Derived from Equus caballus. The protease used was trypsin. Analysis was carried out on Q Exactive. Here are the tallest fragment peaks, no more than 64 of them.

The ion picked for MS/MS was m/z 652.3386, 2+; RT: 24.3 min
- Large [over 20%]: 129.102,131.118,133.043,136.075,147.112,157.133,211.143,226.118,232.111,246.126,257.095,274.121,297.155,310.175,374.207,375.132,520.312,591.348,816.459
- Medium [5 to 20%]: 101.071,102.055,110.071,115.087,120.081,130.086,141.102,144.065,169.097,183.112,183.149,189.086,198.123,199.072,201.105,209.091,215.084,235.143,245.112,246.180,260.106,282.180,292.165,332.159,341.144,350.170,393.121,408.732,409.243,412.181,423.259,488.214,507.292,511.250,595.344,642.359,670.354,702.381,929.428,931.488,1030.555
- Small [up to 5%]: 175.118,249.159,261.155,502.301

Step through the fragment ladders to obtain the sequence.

The precursor has m/z 652.3386 and charge 2+, which gives a neutral mass of 1302.663 Da.

y series | from C-terminus | start H2O + H+ (19.018):
y1 147.112: +128.094 = K
y2 310.175: +163.063 = Y
y3 423.259: +113.084 = L/I
y4 520.312: +97.053 = P
y5 591.348: +71.036 = A
y7 816.459: +225.111 = a mass that would fit P + Q
y8 931.488: +115.029 = D
y9 1030.555: +99.067 = V
What remains between the final y ion and the whole peptide (MH+)? 273.11 = a mass that would fit C(+57.02) + L/I, or S + W

b series (read from the N-terminus; start 1.007, a proton):
b2 274.121: +273.114 = a mass that would fit C(+57.02) + L/I, or S + W
b4 488.214: +214.093 = a mass that would fit D + V

These singly charged ions give only part of the sequence: {273.114}VD{225.111}APLYK. L stands for leucine or isoleucine, which have the same mass.

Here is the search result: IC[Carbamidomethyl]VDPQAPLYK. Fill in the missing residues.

- IC[Carbamidomethyl]: calculated 273.115, observed 273.114
- PQ: calculated 225.111, observed 225.111
The peptide's calculated mass is 1302.664 Da.

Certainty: 99%
Marked peaks: {"147.112": "y1 +K", "310.175": "y2 +Y", "423.259": "y3 +L", "520.312": "y4 +P", "591.348": "y5 +A", "816.459": "y7 +PQ", "408.732": "y7++", "931.488": "y8 +D", "1030.555": "y9 +V", "274.121": "b2 +IC[Carbamidomethyl]", "488.214": "b4 +VD", "129.102": "y1-H2O", "130.086": "y1-NH3", "292.165": "y2-H2O", "502.301": "y4-H2O", "702.381": "y6-NH3", "246.126": "a2", "282.180": "APL internal", "297.155": "PQA internal", "341.144": "DPQ internal", "374.207": "PLY internal", "375.132": "C[Carbamidomethyl]VD internal", "412.181": "DPQA internal", "507.292": "PQAPL internal", "670.354": "PQAPLY internal", "101.071": "imm(Q)", "133.043": "imm(C(cam))", "136.075": "imm(Y)"}